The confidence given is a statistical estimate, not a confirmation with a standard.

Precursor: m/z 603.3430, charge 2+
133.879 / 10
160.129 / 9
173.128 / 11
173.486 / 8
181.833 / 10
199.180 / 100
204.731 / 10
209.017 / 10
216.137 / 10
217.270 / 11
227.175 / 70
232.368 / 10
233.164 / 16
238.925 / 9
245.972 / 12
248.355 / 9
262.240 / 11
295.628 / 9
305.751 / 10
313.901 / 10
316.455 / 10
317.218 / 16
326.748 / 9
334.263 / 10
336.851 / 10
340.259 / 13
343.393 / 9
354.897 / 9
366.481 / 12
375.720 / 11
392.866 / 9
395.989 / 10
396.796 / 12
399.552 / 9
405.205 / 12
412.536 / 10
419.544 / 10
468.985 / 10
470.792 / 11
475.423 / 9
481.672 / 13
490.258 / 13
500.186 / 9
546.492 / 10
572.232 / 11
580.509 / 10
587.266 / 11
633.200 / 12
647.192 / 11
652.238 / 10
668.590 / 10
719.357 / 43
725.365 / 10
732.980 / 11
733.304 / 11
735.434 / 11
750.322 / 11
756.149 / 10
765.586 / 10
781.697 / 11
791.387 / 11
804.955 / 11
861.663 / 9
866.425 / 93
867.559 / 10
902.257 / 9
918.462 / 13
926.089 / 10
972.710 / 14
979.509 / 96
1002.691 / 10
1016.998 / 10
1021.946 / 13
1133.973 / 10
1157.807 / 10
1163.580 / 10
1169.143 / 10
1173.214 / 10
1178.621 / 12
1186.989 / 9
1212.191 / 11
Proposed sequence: LLLFDSEAAVK, 90%
Mods: none; Molecular formula: C56H92N12O17; Theoretical neutral mass: 1204.6703 Da; Mass error: +0.9 ppm; Cleavages seen: 4 of 10; Protein match: PCI domain-containing protein (CHLRE_17g708300v5, A0A2K3CPH2); Location: 204-214; Species: Chlamydomonas reinhardtii; Neutral mass: 1204.671 Da; Residues whose order the peaks leave open: D5-A8, A9-K11
Assignments:
- 199.180: a2
- 227.175: b2
- 317.218: y3
- 340.259: b3
- 490.258: y9(2+)
- 719.357: y7
- 866.425: y8
- 979.509: y9

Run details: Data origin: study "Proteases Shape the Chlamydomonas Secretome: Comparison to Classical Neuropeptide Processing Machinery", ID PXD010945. Sample origin: Chlamydomonas reinhardtii. The digestion used trypsin. MS used: Orbitrap Fusion.